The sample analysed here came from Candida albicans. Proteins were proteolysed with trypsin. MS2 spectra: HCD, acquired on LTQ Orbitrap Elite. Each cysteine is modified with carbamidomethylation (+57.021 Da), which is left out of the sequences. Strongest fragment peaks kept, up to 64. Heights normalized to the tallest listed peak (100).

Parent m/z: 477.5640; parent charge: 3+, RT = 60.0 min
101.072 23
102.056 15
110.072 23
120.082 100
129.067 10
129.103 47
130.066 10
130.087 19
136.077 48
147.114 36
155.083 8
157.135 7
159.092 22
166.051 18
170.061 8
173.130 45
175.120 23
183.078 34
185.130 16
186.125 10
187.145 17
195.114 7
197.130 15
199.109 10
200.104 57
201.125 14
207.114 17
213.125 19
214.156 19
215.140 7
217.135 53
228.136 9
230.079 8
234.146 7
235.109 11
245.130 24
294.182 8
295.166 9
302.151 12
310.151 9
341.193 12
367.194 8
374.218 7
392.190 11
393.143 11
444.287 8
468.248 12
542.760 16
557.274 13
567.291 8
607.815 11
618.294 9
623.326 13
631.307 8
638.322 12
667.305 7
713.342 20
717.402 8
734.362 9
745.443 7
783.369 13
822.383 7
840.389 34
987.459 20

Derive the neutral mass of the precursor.
1429.670 Da, found by subtracting 1.00728 from the m/z and multiplying the difference by 3.

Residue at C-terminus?
The residue is lysine (K).

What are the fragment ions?
147.11 y1, 341.19 y3, 557.27 y5, 783.37 y7, 392.19 y7++, 840.39 y8, 987.46 y9, 542.76 y10++, 200.10 b2, 129.10 y1-H2O, 130.09 y1-NH3, 822.38 y8-H2O, 183.08 b2-NH3, 302.15 int. PFG, 101.07 Q immonium, 102.06 E immonium, 110.07 H immonium, 120.08 F immonium

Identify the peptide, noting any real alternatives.
AQFPFGPESEGHK
Match confidence: secure, 99%

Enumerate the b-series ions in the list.
b2.

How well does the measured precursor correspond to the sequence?
The calculated m/z is 477.5615, so the error is +5.3 ppm.